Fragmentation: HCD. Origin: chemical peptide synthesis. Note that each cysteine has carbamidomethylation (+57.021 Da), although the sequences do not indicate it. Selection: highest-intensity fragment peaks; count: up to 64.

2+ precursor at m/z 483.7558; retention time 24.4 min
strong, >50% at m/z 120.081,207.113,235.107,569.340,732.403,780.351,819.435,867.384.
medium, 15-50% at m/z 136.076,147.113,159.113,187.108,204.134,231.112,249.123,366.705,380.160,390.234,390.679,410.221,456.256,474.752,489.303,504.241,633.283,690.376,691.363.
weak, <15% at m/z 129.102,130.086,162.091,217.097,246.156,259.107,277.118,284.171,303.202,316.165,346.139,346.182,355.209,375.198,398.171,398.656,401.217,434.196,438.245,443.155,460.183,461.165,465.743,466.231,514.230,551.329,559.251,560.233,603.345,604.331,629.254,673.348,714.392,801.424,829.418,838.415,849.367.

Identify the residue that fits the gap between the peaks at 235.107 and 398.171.
The interval measures 163.064 and matches tyrosine (Y), residue mass 163.063.

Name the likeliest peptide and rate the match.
{"FSYLTAHK": 0.99}

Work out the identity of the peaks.
120.081 Imm-F; 129.102 y1-H2O; 130.086 y1-NH3; 136.076 Imm-Y; 147.113 y1; 207.113 a2; 217.097 b2-H2O; 235.107 b2; 284.171 y2; 355.209 y3; 366.705 y6++; 380.160 b3-H2O; 398.171 b3; 401.217 y7-H2O++; 410.221 y7++; 438.245 y4-H2O; 456.256 y4; 474.752 p-H2O++; 551.329 y5-H2O; 569.340 y5; 714.392 y6-H2O; 732.403 y6; 801.424 y7-H2O; 819.435 y7
Likely co-fragmented peptide: EFSNVSVGK/2 at m/z 483.75, with 204.134 y2; 277.118 b2; 303.202 y3; 390.234 y4; 489.303 y5; 603.345 y6; 690.376 y7